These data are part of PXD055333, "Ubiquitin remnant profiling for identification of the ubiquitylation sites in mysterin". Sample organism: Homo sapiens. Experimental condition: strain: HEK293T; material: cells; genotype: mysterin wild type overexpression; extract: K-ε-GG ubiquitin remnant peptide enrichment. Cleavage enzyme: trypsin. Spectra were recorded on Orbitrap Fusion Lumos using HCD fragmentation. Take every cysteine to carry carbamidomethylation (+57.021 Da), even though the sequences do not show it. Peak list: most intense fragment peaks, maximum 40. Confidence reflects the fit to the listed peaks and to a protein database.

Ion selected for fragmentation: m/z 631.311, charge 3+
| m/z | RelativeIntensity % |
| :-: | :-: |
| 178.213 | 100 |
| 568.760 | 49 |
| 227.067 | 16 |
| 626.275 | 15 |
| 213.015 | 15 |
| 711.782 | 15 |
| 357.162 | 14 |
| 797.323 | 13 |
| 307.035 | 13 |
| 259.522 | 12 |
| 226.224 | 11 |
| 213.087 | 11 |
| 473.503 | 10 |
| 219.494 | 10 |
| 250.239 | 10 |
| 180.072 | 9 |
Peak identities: {"797.323": "y7", "568.760": "y9(2+)", "626.275": "y10(2+)", "213.087": "b2-H2O"}
Assignment: ETALLIDPK(+114.04)NSCSSSR (60%)
Measured neutral mass: 1890.911 Da